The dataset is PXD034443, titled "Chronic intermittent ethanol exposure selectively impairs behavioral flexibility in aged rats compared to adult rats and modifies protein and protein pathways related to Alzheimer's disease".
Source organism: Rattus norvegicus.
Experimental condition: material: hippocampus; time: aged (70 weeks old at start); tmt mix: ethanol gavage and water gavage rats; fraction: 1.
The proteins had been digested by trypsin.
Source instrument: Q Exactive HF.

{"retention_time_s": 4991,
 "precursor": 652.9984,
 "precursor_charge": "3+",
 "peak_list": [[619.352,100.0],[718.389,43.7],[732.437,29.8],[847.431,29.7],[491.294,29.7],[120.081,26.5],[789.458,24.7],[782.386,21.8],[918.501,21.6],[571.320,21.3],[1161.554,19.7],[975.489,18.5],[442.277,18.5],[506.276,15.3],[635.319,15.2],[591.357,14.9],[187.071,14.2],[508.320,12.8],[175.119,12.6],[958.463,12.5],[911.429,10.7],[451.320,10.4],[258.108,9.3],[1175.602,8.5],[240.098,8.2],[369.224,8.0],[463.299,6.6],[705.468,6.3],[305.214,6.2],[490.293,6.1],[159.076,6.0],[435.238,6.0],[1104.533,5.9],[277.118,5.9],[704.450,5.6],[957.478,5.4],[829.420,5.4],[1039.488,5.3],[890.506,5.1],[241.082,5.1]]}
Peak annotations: y1 = 175.119; y3 = 435.238; y4 = 506.276; y5 = 635.319; y6 = 782.386; y7 = 911.429; y8 = 1039.488; b1 = 491.294; b2 = 619.352; b3 = 732.437; b4 = 789.458; b5 = 918.501; b7 = 1175.602; y4-CH4SO = 442.277; y5-CH4SO = 571.320; y6-CH4SO = 718.389; y7-CH4SO = 847.431; y8-CH4SO = 975.489; y9-CH4SO = 1104.533; y10-CH4SO = 1161.554; a1 = 463.299; a2 = 591.357; a5 = 890.506; int GE-CO = 159.076; int GE = 187.071; int EQ-H2O = 240.098; int EQ = 258.108; int EF = 277.118; imm F = 120.081; intact tag = 305.214
Peptide call: (+304.21)-WQIGEQEFEALM(+15.99)R, 99%
Modified residues: a TMTpro tag on the N-terminus and oxidation on M12; Elemental formula: C81[13C]7H134N20[15N]2O26S; Mass error: -0.1 ppm; Share of listed intensity explained: 88%; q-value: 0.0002; Protein match: Alpha-adducin (Add1, Q63028); Residues: 370-382